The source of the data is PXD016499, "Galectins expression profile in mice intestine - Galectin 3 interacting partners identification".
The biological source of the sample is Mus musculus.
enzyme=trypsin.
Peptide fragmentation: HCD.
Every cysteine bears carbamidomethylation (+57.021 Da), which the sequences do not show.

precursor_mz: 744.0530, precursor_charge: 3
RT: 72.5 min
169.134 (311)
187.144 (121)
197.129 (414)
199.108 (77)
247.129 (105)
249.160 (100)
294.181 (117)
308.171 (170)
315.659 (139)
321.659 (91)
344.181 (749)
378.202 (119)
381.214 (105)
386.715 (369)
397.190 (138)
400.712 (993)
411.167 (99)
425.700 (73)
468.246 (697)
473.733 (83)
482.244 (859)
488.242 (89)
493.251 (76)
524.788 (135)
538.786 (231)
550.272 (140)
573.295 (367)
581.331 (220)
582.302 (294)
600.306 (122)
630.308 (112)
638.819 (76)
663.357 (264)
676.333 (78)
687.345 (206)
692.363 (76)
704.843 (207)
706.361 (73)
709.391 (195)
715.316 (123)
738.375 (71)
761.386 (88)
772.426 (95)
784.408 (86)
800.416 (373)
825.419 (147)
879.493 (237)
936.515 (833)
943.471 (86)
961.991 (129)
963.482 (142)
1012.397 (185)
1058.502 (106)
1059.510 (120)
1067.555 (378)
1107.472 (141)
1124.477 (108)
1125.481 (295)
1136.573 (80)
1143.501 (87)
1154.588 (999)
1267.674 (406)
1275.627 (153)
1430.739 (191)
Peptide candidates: {"LGHNQLHYLSMGGLQISSFK": 0.99}
Precursor mass error: +0.3 ppm
Matched intensity: 66%
Cleavages seen: 16 of 19
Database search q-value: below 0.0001
Protein match: Galectin-2 (Lgals2, Q9CQW5)
Residues: 109-128
Species: Mus musculus
Fragment ions:
y11: 1154.588
b7(2+): 400.712
b8(2+): 482.244
y9: 936.515
y4: 468.246
y12: 1267.674
y10: 1067.555
b7: 800.416
b10-H2O(2+): 573.295
b10(2+): 582.302
b6: 663.357
y8: 879.493
b9(2+): 538.786
y5: 581.331
b13(2+): 704.843
y6: 709.391
y13: 1430.739
b3: 308.171
b15(2+): 825.419
b8: 963.482
b5: 550.272
y17(2+): 961.991
y2: 294.181
y3: 381.214
a7: 772.426
b14(2+): 761.386
y14(2+): 784.408
b8-NH3(2+): 473.733
y11-H2O: 1136.573
b12(2+): 676.333
y6-NH3: 692.363
internal-HNQL: 493.251
b11-H2O(2+): 638.819
y19(3+): 706.361
precursor-NH3(3+): 738.375